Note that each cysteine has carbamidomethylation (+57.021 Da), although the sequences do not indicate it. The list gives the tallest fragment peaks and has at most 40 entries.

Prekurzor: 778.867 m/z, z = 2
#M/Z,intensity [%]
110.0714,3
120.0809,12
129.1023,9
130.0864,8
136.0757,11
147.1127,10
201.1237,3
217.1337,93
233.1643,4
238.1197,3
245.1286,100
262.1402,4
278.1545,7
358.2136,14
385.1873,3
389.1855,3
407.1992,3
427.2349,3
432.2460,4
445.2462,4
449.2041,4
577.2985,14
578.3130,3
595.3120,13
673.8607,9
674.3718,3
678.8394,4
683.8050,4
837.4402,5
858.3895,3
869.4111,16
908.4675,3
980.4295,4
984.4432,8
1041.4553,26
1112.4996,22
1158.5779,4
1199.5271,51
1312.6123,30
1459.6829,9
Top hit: PFISAGDYEGLEMK
Match probability: 99%
Elemental formula: C70H105N15O23S
Monoisotopic mass: 1555.7228 Da
Source protein: Substance-P receptor (TACR1, P25103)
Position in protein: 324-337
Taxon: Homo sapiens
Precursor neutral mass: 1555.719 Da
Peaks accounted for: 120.08 (F immonium) | 129.10 (y1-H2O) | 130.09 (y1-NH3) | 136.08 (Y immonium) | 147.11 (y1) | 201.12 (internal IS) | 217.13 (a2) | 245.13 (b2) | 278.15 (y2) | 358.21 (b3) | 389.19 (y3-H2O) | 407.20 (y3) | 427.23 (b4-H2O) | 445.25 (b4) | 577.30 (y5) | 869.41 (y7) | 980.43 (b9) | 984.44 (y8) | 1041.46 (y9) | 1112.50 (y10) | 1199.53 (y11) | 1312.61 (y12) | 1459.68 (y13)

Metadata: Sampled organism(s): Homo sapiens. The experiment used HCD for fragmentation.